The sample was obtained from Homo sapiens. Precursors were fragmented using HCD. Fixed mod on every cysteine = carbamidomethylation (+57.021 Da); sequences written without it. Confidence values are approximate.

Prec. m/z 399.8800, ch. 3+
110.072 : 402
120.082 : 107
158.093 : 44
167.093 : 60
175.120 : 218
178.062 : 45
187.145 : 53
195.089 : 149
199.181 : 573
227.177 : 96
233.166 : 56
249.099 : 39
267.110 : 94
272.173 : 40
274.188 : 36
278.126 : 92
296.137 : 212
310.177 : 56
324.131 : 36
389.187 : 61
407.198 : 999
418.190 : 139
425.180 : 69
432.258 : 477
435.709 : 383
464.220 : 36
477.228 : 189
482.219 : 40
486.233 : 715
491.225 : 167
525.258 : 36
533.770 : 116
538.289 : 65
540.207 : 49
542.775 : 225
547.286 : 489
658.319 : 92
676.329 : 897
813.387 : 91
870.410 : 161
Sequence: LLTGHEDGTVR 99%
Modified residues: none; Chemical formula: C50H84N16O18; Theoretical neutral mass: 1196.6149 Da; Error: +2.7 ppm; Explained intensity: 88%; Bond coverage: 9 of 10; Precursor neutral mass: 1196.618 Da
Annotated peaks:
y1: 175.120
y2: 274.188
y4: 432.258
y5: 547.286
y6: 676.329
y7: 813.387
y7++: 407.198
y8: 870.410
y8++: 435.709
y9++: 486.233
y10++: 542.775
b2: 227.177
y1-NH3: 158.093
y6-H2O: 658.319
y9-H2O++: 477.228
y10-H2O++: 533.770
a2: 199.181
internal GH-CO: 167.093
internal GH: 195.089
internal HE-H2O: 249.099
internal HE: 267.110
internal TGH-H2O: 278.126
internal TGH: 296.137
internal GHE: 324.131
internal TGHE: 425.180
Imm-H: 110.072